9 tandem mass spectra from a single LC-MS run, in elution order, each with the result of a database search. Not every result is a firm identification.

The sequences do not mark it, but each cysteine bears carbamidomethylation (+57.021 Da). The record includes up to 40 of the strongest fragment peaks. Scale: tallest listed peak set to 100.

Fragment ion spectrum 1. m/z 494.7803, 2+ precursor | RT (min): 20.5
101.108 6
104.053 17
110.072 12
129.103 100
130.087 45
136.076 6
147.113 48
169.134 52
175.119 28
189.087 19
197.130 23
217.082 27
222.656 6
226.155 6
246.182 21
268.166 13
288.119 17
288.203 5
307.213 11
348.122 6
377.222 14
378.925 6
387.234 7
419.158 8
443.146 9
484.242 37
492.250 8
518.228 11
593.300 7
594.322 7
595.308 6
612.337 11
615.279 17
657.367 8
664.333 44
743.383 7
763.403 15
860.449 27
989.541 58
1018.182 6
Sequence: KPVATDMVK (very strong, 99%)
Formula: C43H77N11O13S | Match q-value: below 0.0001 | Order not fixed by the main ion series: none
Assignments:
mz,ion
147.113,y1
246.182,y2
377.222,y3
492.250,y4
593.300,y5
664.333,y6
763.403,y7
860.449,y8
226.155,b2
612.337,b6
743.383,b7
129.103,y1-18
130.087,y1-17
307.213,b3-18
594.322,b6-18
595.308,b6-17
101.108,a1
268.166,internal-PVA
288.119,internal-ATD
348.122,internal-TDM
419.158,internal-ATDM
484.242,internal-PVATD
615.279,internal-PVATDM
104.053,Imm-M

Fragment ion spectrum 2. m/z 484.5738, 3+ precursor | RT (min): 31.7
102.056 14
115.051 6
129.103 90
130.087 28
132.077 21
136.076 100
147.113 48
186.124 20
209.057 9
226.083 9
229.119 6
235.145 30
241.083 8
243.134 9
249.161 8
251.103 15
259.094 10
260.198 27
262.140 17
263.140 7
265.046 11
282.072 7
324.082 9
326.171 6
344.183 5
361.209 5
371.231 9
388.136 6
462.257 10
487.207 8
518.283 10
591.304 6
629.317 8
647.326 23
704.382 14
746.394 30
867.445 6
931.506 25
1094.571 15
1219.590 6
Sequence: NQDYGKVEEEIK (very strong, 99%)
Formula: C62H98N16O24 | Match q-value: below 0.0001 | Order not fixed by the main ion series: N1-D3, G5-K6
Assignments:
mz,ion
147.113,y1
260.198,y2
518.283,y4
647.326,y5
746.394,y6
931.506,y8
1094.571,y9
129.103,y1-18
130.087,y1-17
371.231,y3-18
629.317,y5-18
226.083,b2-17
186.124,internal-GK
229.119,internal-VE
241.083,internal-EE-18
243.134,internal-EI
259.094,internal-EE
388.136,internal-EEE
487.207,internal-VEEE
102.056,Imm-E
136.076,Imm-Y
Probably co-isolated: VYIETVDK (2+), giving y2 262.140, b2 263.140, y3 361.209, y4 462.257, y5 591.304, y6 704.382, y7 867.445

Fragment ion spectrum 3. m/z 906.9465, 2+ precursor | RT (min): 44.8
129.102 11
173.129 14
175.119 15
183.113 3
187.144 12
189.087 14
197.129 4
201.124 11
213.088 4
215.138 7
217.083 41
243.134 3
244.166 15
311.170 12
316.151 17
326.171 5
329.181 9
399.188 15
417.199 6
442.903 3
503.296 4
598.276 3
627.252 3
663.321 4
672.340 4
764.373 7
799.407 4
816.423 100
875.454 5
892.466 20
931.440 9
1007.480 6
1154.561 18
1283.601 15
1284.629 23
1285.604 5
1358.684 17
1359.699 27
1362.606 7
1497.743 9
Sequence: SEVTIEFDKTTNLCR (very strong, 99%)
Formula: C76H125N21O28S | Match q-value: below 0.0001 | Order not fixed by the main ion series: S1-E2, T11-C14
Assignments:
mz,ion
175.119,y1
663.321,y5
764.373,y6
892.466,y7
1007.480,y8
1154.561,y9
1283.601,y10
1497.743,y12
217.083,b2
316.151,b3
417.199,b4
875.454,y7-17
399.188,b4-18
189.087,a2
311.170,internal-TNL-18
329.181,internal-TNL

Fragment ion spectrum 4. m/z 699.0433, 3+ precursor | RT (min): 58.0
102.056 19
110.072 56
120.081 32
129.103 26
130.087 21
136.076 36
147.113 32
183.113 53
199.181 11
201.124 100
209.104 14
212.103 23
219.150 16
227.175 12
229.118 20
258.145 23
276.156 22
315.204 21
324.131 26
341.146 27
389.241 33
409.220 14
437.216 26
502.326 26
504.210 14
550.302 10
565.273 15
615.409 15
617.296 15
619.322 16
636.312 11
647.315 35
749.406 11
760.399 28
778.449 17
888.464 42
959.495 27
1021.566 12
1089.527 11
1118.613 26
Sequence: EVIDAHLQAPNEYLILEK (strong, 90%)
Formula: C95H151N23O30 | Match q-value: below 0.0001 | Order not fixed by the main ion series: E1-V2, I3-A9, N11-Y13
Assignments:
mz,ion
147.113,y1
276.156,y2
389.241,y3
502.326,y4
615.409,y5
1021.566,y8
1118.613,y9
229.118,b2
129.103,y1-18
130.087,y1-17
258.145,y2-18
647.315,b6-18
760.399,b7-18
888.464,b8-18
959.495,b9-18
102.056,a1
201.124,a2
199.181,internal-LI-28
209.104,internal-AH
212.103,internal-PN
227.175,internal-LI
324.131,internal-DAH
341.146,internal-PNE
437.216,internal-IDAH
504.210,internal-PNEY
617.296,internal-PNEYL
110.072,Imm-H
136.076,Imm-Y

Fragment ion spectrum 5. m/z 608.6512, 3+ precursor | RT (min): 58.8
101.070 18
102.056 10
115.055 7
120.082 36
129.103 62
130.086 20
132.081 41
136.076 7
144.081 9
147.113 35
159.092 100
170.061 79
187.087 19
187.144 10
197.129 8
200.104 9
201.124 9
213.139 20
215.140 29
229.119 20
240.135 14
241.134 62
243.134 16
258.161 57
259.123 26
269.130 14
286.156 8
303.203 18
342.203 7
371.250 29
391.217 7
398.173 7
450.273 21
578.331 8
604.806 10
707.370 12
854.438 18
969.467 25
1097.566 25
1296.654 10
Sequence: WVELAQKDFEQFGVK (very strong, 99%)
Formula: C86H126N20O24 | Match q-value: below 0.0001 | Order not fixed by the main ion series: W1-V2, E3-L4, A5-Q6, G13-V14
Assignments:
mz,ion
147.113,y1
303.203,y3
450.273,y4
578.331,y5
707.370,y6
854.438,y7
969.467,y8
1097.566,y9
1296.654,y11
286.156,b2
129.103,y1-18
130.086,y1-17
604.806,y10-17(2+)
258.161,a2
200.104,internal-AQ
201.124,internal-VE-28
215.140,internal-EL-28
229.119,internal-VE
243.134,internal-EL
342.203,internal-VEL
101.070,Imm-Q
102.056,Imm-E
120.082,Imm-F
159.092,Imm-W

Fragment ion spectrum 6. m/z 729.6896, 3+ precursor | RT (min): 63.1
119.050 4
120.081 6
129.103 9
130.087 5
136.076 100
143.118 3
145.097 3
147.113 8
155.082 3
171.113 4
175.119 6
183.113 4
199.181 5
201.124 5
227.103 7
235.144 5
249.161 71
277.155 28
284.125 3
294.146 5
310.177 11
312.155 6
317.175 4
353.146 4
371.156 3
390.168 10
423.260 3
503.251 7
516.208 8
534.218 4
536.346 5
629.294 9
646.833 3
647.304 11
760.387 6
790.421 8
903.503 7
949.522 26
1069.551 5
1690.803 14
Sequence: [Gln->pyro-Glu]-QVTANPWDDIDTRYPVGTR (strong, 90%)
Formula: C96H143N27O32 | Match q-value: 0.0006 | Order not fixed by the main ion series: Q1-T3, A4-N5, P6-D8, D9-D11, T12-T18
Assignments:
mz,ion
175.119,y1
949.522,y8
646.833,y11(2+)
1690.803,y14
312.155,b3
294.146,b3-18
183.113,a2
136.076,Imm-Y
Probably co-isolated: YLLSGPEYLIYK (2+), giving y1 147.113, b2 277.155, y2 310.177, y3 423.260, y4 536.346, b7 760.387, y9 1069.551

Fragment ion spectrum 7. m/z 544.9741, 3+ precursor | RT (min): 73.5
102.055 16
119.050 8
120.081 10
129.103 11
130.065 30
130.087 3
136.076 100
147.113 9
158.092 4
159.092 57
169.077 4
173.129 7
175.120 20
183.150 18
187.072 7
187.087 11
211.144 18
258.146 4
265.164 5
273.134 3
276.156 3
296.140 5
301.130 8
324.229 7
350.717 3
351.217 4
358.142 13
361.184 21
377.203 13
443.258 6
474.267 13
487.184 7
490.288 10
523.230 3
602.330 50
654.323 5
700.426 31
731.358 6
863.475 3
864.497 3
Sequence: LSLNWGVYPLLTEK (strong, 90%)
Formula: C78H121N17O21 | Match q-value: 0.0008 | Order not fixed by the main ion series: L1-Y8, P9-L10
Assignments:
mz,ion
147.113,y1
276.156,y2
377.203,y3
490.288,y4
700.426,y6
350.717,y6(2+)
129.103,y1-18
130.087,y1-17
258.146,y2-18
654.323,b6-17
173.129,a2
183.150,internal-PL-28
211.144,internal-PL
273.134,internal-NW-28
301.130,internal-NW
324.229,internal-PLL
102.055,Imm-E
136.076,Imm-Y
159.092,Imm-W

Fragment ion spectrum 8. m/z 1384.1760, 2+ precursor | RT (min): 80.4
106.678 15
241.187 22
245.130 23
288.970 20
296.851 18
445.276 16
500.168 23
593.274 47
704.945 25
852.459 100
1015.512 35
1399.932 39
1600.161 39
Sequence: EFTNEGDGVIIMSPVYYPFYNAIK (weak, 60%)
Assignments:
mz,ion
445.276,y4
852.459,y7
1015.512,y8
593.274,internal-PFYNA

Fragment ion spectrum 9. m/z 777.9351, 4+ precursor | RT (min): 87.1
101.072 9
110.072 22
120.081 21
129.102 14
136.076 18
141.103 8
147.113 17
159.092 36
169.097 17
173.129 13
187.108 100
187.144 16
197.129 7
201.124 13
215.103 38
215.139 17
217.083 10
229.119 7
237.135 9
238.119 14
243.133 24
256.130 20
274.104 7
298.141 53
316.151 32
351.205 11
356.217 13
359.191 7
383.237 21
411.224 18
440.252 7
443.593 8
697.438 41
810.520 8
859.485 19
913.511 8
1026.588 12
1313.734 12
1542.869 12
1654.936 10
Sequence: DVTLPASIASISEGIIDLSSITDKVTVHVK (strong, 90%)
Formula: C137H234N34O47 | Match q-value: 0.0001 | Order not fixed by the main ion series: D1-V2, L4-I15, I16-L18, S19-I21, T22-D23, K24-V27, H28-V29
Assignments:
mz,ion
147.113,y1
383.237,y3
810.520,y7
1026.588,y9
1313.734,y12
1654.936,y15
215.103,b2
316.151,b3
129.102,y1-18
298.141,b3-18
411.224,b4-18
187.108,a2
141.103,internal-PA-28
169.097,internal-PA
173.129,internal-VT-28
187.144,internal-TL-28
197.129,internal-TL-18
201.124,internal-VT
215.139,internal-TL
217.083,internal-SE
229.119,internal-ID
237.135,internal-VH
238.119,internal-PAS-18
256.130,internal-PAS
274.104,internal-SEG
359.191,internal-SIAS
440.252,internal-PASIA
110.072,Imm-H

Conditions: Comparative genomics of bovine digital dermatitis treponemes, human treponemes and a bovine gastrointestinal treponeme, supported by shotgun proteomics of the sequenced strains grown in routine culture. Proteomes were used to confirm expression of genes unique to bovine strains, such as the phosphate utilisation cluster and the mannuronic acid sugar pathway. Experimental condition: material: cell pellet. The digestion used trypsin. Mass spectrometer: Q Exactive.